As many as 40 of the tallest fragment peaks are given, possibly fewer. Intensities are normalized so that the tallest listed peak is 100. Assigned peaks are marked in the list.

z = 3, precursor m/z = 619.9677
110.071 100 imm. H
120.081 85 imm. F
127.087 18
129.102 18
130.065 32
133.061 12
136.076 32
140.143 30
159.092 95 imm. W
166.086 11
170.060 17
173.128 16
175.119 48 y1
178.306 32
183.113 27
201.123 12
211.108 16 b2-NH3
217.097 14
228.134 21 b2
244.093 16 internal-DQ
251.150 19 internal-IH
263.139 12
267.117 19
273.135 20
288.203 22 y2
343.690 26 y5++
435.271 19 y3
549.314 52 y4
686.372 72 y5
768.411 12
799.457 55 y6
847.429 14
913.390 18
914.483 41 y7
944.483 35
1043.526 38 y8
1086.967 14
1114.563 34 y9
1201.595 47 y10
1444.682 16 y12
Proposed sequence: INWDQSAEDIHNFIR 99%
Chemical formula: C82H120N24O26; Precursor mass error: +0.4 ppm

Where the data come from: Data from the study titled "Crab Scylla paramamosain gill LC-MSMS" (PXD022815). Sample from Scylla paramamosain. Enzymatic digestion was performed using trypsin. The mass spectrometer used was Orbitrap Fusion Lumos, with HCD as the fragmentation method.